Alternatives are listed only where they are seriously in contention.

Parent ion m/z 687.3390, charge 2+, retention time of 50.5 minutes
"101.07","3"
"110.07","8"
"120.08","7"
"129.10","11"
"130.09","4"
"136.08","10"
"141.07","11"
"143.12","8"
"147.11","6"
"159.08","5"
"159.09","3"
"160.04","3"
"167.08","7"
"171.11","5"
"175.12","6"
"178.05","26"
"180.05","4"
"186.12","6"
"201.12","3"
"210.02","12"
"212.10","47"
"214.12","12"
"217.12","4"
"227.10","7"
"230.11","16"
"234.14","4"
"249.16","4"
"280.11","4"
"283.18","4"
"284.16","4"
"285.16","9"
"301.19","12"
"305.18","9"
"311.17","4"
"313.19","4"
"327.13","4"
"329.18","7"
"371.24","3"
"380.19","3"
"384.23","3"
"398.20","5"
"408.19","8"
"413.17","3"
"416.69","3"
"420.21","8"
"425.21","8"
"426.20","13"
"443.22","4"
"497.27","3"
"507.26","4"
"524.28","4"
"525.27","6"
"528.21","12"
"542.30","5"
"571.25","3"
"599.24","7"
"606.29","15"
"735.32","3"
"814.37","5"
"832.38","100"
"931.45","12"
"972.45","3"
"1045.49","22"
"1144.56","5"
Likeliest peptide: GTAVNVPEWDASK (prob. 99%)
Calculated monoisotopic mass: 1372.6623 Da
Precursor mass error: +0.8 ppm
Bonds covered: 11 of 12
Measured neutral mass: 1372.663 Da
What each peak is:
"101.07","3" <unassigned>
"110.07","8" <unassigned>
"120.08","7" <unassigned>
"129.10","11" <y1-H2O>
"130.09","4" <y1-NH3>
"136.08","10" <unassigned>
"141.07","11" <b2-H2O>
"143.12","8" <internal AV-CO>
"147.11","6" <y1>
"159.08","5" <b2>
"159.09","3" <imm(W)>
"160.04","3" <unassigned>
"167.08","7" <unassigned>
"171.11","5" <internal AV>
"175.12","6" <unassigned>
"178.05","26" <unassigned>
"180.05","4" <unassigned>
"186.12","6" <internal VN-CO>
"201.12","3" <unassigned>
"210.02","12" <unassigned>
"212.10","47" <b3-H2O>
"214.12","12" <internal VN>
"217.12","4" <y2-NH3>
"227.10","7" <internal PE>
"230.11","16" <b3>
"234.14","4" <y2>
"249.16","4" <unassigned>
"280.11","4" <unassigned>
"283.18","4" <unassigned>
"284.16","4" <unassigned>
"285.16","9" <internal AVN>
"301.19","12" <a4>
"305.18","9" <y3>
"311.17","4" <b4-H2O>
"313.19","4" <internal VNV>
"327.13","4" <unassigned>
"329.18","7" <b4>
"371.24","3" <unassigned>
"380.19","3" <unassigned>
"384.23","3" <internal AVNV>
"398.20","5" <unassigned>
"408.19","8" <unassigned>
"413.17","3" <unassigned>
"416.69","3" <y7 2+>
"420.21","8" <y4>
"425.21","8" <b5-H2O>
"426.20","13" <b5-NH3>
"443.22","4" <b5>
"497.27","3" <unassigned>
"507.26","4" <unassigned>
"524.28","4" <b6-H2O>
"525.27","6" <b6-NH3>
"528.21","12" <internal PEWD>
"542.30","5" <b6>
"571.25","3" <unassigned>
"599.24","7" <internal PEWDA>
"606.29","15" <y5>
"735.32","3" <y6>
"814.37","5" <y7-H2O>
"832.38","100" <y7>
"931.45","12" <y8>
"972.45","3" <unassigned>
"1045.49","22" <y9>
"1144.56","5" <y10>

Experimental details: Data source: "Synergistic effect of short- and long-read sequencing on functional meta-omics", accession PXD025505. Experimental condition: organism: human gut metagenome; material: feces; clinical group: healthy; extract: protein fraction from sequential DNA/RNA/protein extraction, in-gel tryptic digest. Digested with trypsin. Acquisition was done on Q Exactive HF.